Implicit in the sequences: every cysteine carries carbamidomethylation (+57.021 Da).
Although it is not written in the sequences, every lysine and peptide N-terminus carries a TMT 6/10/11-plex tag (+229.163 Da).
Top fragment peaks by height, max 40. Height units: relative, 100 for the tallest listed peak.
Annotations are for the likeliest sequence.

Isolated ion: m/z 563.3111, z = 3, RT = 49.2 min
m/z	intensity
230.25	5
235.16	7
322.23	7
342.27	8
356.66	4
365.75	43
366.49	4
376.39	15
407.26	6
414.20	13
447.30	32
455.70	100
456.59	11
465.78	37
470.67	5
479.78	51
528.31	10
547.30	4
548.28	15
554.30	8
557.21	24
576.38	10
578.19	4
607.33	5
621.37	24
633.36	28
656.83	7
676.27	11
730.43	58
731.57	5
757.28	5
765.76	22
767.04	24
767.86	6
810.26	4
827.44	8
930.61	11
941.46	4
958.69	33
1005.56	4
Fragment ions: 376.39 [y1 +K]; 447.30 [y2 +A]; 576.38 [y3 +E]; 633.36 [y4 +G]; 730.43 [y5 +P]; 365.75 [y5^2+]; 1005.56 [y8 +GSM]; 554.30 [b3 +RPA]; 342.27 [b4^2+ +E]; 827.44 [b6 +GS]; 414.20 [b6^2+]; 958.69 [b7 +M]; 479.78 [b7^2+]; 528.31 [b8^2+ +P]; 621.37 [b10^2+ +GE]; 656.83 [b11^2+ +A]; 465.78 [y7-18^2+]; 941.46 [b7-17]; 548.28 [b9-17^2+ or b9-18^2+]; 731.57 [y5 13C]
Putative IDs:
- RPAEGSMPGEAK (confidence 0.99)
Mods: only the fixed ones | Chemical formula: C66[13C]8H124N18[15N]2O22S | Precursor error: -0.8 ppm | Explained intensity: 61% | Backbone bonds with an ion: 8 of 11 | Organism: Paratrimastix pyriformis | Observed mass: 1686.911 Da | Stretches of unproven order: R1-A3, G5-S6

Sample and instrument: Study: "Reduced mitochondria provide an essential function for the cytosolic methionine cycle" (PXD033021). The sample was prepared from Paratrimastix pyriformis. Sample details: material: cells; tmt channels: differential centrifugation subcellular fractions (LOPIT). The protein sample was treated with trypsin for digestion. Precursors were fragmented using CID; instrument: Orbitrap Fusion. Expect fragment mass errors of up to 0.5 m/z.